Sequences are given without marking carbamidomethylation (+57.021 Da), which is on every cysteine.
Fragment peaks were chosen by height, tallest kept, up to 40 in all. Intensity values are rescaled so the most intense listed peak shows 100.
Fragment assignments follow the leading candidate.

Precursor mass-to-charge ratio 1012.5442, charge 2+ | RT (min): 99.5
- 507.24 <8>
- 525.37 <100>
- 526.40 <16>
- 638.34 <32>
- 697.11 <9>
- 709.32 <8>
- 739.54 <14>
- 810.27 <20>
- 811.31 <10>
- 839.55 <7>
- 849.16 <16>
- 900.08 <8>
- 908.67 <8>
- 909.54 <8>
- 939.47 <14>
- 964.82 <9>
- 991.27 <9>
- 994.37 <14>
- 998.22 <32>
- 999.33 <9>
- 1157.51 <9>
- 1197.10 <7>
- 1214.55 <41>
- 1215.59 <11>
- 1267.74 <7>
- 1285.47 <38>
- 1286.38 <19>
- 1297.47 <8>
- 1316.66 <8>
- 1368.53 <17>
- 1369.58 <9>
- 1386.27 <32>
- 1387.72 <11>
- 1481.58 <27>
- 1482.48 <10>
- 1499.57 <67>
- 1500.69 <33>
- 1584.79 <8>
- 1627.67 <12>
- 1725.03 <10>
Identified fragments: y5 at 525.37 | y6 at 638.34 | y7 at 709.32 | y9 at 939.47 | y11 at 1157.51 | y12 at 1214.55 | y13 at 1285.47 | y16 at 1627.67 | b7 at 739.54 | b10 at 998.22 | b15 at 1499.57 | b18 at 1725.03 | y5-18 at 507.24 | y13-18 at 1267.74 | b13-18 at 1297.47 | b14-18 at 1368.53 | b15-18 at 1481.58 | a9 at 839.55 | y8 or b8 at 810.27 | y5 13C at 526.40 | b10 13C at 999.33 | y12 13C at 1215.59 | y13 13C at 1286.38 | b15-18 13C at 1482.48 | b15 13C at 1500.69
ID: IIGLDQVAGMSETALPGAFK(+6) [99%]
PTMs: a heavy SILAC label on K20
Molecular formula: C84[13C]6H148N22O28S
Calculated monoisotopic mass: 2023.0755 Da
Error: -0.8 ppm
Explained intensity: 77%
Bonds covered: 10 of 19
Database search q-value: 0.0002
From protein: Myosin-9 (Myh9, Q8VDD5)
Species: Mus musculus
Measured neutral mass: 2023.074 Da
Stretches of unproven order: I1-L4, D5-V7, E12-T13, P16-A18, F19-K20

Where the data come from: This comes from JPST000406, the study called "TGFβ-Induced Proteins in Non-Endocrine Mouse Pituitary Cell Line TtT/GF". The sample derives from Mus musculus. The sample: strain: TtT/GF; material: cultured cells; silac mix: vehicle (light) and TGFβ (heavy); fraction: fraction 3. The proteins underwent trypsin digestion. Instrument of acquisition: LTQ Orbitrap. Fragment m/z values are accurate only to about 0.5.